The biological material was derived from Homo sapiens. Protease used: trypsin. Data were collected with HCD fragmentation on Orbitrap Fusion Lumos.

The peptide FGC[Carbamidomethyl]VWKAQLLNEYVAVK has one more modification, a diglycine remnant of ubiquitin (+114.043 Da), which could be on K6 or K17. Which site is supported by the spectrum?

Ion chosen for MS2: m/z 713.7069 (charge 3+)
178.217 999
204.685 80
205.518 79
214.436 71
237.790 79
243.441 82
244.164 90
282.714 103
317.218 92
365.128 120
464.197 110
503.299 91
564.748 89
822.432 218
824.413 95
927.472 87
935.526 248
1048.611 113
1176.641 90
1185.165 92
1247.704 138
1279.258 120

The observation of y8 at 935.526, y9 at 1048.611 and y11 at 1247.704 is consistent with K6 and inconsistent with K17. The modification is placed on K6, which gives FGC[Carbamidomethyl]VWK[GG]AQLLNEYVAVK.

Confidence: secure
Fragment annotation:
| m/z | ion |
|---|---|
| 935.53 | y8 |
| 822.43 | y7 |
| 1247.70 | y11 |
| 365.13 | b3 |
| 1048.61 | y9 |
| 464.20 | b4 |
| 317.22 | y3 |
| 1176.64 | y10 |